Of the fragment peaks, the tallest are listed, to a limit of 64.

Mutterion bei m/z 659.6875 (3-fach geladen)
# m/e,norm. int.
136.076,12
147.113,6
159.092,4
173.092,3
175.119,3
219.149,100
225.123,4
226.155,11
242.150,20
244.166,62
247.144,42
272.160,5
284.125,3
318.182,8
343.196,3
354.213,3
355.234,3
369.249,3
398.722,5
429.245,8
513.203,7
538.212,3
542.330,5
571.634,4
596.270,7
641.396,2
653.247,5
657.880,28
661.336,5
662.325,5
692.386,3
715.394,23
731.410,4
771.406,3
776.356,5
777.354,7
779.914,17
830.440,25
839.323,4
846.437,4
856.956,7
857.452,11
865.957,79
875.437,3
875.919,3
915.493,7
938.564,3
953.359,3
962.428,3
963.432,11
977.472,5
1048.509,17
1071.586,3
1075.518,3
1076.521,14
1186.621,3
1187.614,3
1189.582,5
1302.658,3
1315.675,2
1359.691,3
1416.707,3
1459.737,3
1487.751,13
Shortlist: {"FVATEN[Deamidated]GYRPTVVIGQPK": "99%"}
Modifications: deamidation on N6
Chemical formula: C90H141N23O27
Calculated monoisotopic mass: 1976.0367 Da
Bonds covered: 12 of 17
Organism: Psylliodes chrysocephalus
Order taken from the database: G7-R9, P10-V12, G15-Q16
Peak identities: imm. Y (136.076); y_1 (147.113); internal AT (173.092); a_2 (219.149); y_2-H2O (226.155); y_2 (244.166); b_2 (247.144); internal VAT (272.160); b_3 (318.182); y_3-H2O (354.213); internal VVIG (369.249); y_4 (429.245); y_5 (542.330); y_6 (641.396); y_12++ (657.880); y_13++ (715.394); y_14-NH3++ (771.406); y_14++ (779.914); y_15++ (830.440); y_16-H2O++ (856.956); y_16-NH3++ (857.452); y_16++ (865.957); y_17++ (915.493); y_9 (938.564)

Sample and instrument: Taxonomy: Psylliodes chrysocephalus. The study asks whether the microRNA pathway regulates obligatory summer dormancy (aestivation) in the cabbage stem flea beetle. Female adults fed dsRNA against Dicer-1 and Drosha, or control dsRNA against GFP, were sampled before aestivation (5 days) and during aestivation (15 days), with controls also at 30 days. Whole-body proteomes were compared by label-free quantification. The sample: material: whole body, adult females (pool of 4). enzyme=trypsin. The peptide ions were fragmented by HCD; the mass spectrometer was Q Exactive.